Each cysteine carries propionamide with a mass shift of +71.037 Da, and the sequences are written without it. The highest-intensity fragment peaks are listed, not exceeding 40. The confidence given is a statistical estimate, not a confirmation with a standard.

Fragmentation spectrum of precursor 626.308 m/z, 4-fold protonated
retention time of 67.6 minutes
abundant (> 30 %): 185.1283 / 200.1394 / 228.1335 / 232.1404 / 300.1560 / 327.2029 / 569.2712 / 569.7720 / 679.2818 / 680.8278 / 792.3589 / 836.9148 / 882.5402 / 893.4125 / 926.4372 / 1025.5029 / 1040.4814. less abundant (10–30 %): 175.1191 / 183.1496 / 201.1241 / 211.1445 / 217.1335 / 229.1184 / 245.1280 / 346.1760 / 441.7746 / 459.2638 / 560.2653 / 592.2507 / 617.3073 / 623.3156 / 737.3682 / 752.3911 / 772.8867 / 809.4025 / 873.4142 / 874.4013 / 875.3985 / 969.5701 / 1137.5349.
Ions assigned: y1 +R = 175.1191, y10^2 = 623.3156, y11^2 +D = 680.8278, y12^2 +L = 737.3682, y13^2 +A = 772.8867, y15^2 +GA = 836.9148, b2 +AL = 185.1283
Peptide: ALQSGQCAGAALDVFTEEPPRDR
Match probability: 90%
Modified residues: only the fixed ones
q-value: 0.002
Organism: Bos taurus
Order taken from the database: A1-L2, Q3-A8, G9-A10, V14-D22

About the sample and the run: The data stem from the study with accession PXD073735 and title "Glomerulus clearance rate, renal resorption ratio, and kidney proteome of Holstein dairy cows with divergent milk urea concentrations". The sample originates from Bos taurus. Digestion protease: trypsin. What were the spectra measured on? Q Exactive HF.